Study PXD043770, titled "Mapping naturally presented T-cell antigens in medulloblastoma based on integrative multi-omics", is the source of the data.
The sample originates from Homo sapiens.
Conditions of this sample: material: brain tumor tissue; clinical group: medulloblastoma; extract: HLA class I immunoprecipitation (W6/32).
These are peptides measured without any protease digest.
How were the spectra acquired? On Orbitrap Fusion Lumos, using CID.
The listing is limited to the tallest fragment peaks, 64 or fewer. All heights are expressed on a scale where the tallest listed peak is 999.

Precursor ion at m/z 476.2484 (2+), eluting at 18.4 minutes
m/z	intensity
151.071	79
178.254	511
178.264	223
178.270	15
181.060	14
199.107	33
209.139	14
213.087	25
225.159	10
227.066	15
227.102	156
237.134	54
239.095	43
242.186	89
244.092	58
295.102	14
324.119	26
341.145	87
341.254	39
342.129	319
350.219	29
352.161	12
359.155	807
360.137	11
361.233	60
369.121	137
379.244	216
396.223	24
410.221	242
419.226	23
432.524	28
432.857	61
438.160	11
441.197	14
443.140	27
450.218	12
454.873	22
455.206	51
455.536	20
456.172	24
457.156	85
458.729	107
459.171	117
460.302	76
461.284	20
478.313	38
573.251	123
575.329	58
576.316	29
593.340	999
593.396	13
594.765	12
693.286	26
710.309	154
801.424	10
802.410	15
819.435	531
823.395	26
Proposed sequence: KLHVDPEN (confidence 99%)
Elemental formula: C41H66N12O14 | Theoretical neutral mass: 950.4821 Da | Explained intensity: 73% | Bonds covered: 6 of 7 | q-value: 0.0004 | Measured neutral mass: 950.482 Da
Fragment assignments:
m/z 359.155: y3
m/z 573.251: y5
m/z 710.309: y6
m/z 823.395: y7
m/z 242.186: b2
m/z 379.244: b3
m/z 478.313: b4
m/z 593.340: b5
m/z 819.435: b7
m/z 410.221: b7(2+)
m/z 244.092: y2-18
m/z 341.145: y3-18
m/z 342.129: y3-17
m/z 456.172: y4-18
m/z 457.156: y4-17
m/z 693.286: y6-17
m/z 225.159: b2-17
m/z 361.233: b3-18
m/z 460.302: b4-18
m/z 461.284: b4-17
m/z 575.329: b5-18
m/z 576.316: b5-17
m/z 801.424: b7-18
m/z 802.410: b7-17
m/z 199.107: int. PE-28
m/z 209.139: int. HV-28
m/z 213.087: int. DP
m/z 227.102: int. PE
m/z 237.134: int. HV
m/z 350.219: int. LHV
m/z 352.161: int. HVD
m/z 441.197: int. VDPE